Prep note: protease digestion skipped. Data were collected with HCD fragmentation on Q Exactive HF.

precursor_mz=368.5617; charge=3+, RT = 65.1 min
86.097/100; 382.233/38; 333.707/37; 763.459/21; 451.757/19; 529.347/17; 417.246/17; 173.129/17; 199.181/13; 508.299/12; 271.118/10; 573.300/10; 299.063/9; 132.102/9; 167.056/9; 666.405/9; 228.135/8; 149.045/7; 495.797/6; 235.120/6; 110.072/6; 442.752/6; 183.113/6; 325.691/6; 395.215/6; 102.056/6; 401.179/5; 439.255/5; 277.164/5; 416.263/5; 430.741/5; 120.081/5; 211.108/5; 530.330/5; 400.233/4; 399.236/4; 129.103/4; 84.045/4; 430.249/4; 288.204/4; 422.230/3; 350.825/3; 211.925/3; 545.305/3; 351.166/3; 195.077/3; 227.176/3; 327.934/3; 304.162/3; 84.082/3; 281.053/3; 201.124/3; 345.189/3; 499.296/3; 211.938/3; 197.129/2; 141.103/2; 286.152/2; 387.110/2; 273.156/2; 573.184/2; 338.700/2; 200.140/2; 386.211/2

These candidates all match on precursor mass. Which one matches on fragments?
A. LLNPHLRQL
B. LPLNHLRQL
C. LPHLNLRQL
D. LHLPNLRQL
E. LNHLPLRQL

LLNPHLRQL, choice A.

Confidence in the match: very strong, 99%
Fragment assignments: imm Q-NH3 at 84.045 | imm L/I at 86.097 | imm H at 110.072 | y1 at 132.102 | a2 at 199.181 | internal LN-CO at 200.140 | b2 at 227.176 | internal LN at 228.135 | internal PH at 235.120 | y5++ at 333.707 | y6++ at 382.233 | y3-NH3 at 399.236 | y3 at 416.263 | y7-NH3++ at 430.741 | y7++ at 439.255 | y8++ at 495.797 | y4 at 529.347 | y5 at 666.405 | y6 at 763.459